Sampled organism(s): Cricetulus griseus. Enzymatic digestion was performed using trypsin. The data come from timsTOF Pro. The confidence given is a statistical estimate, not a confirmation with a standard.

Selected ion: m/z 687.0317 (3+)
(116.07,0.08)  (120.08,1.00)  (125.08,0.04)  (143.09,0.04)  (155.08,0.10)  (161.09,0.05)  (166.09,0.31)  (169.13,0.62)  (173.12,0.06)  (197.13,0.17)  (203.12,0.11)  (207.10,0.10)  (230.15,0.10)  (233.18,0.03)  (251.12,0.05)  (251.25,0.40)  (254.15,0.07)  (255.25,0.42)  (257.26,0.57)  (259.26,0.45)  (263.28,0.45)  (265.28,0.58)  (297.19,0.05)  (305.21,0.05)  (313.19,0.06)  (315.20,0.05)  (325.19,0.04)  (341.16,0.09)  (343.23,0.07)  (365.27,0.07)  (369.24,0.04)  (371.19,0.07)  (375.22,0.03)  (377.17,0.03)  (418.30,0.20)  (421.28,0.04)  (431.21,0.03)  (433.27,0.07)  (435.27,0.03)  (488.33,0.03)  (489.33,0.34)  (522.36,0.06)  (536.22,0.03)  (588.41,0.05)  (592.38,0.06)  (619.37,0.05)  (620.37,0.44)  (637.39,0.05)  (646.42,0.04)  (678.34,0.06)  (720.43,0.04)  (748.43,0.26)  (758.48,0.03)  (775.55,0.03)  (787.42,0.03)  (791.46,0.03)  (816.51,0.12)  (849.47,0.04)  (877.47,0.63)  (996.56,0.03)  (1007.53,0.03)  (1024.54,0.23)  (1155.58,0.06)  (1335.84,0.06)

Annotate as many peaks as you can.
- 166.09: y1 +F
- 678.34: y7
- 418.30: b1 +(tmtpro)-L
- 489.33: b2 +A
- 620.37: b3 +M
- 748.43: b4 +Q
- 877.47: b5 +E
- 1024.54: b6 +F
- 1155.58: b7 +M
- 1007.53: b6-17
- 592.38: a3
- 849.47: a5
- 254.15: int(PVG)
- 325.19: int(PVGA)
- 536.22: int(MQEF)
- 120.08: imm F

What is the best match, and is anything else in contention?
1. (tmtpro)-LAMQEFMILPVGASTF [high, 99%]